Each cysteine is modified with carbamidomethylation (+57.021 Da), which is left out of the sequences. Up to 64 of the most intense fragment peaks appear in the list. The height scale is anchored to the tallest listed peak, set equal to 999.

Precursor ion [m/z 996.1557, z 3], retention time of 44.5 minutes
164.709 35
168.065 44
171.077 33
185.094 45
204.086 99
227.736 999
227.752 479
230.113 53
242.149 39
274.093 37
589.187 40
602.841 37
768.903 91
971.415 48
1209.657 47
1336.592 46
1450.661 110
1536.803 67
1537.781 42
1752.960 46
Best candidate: LQGLLQDLGEAAAQQPPPTSPGWDTGQNP (possible)
Fragment ions: 1450.661 [y14+]; 1536.803 [b15+]; 230.113 [y2+]; 971.415 [y9+]; 1209.657 [b12+]; 1336.592 [y13-NH3+]; 242.149 [b2+]

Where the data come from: The digesting enzyme was trypsin. Method used for fragmentation: HCD.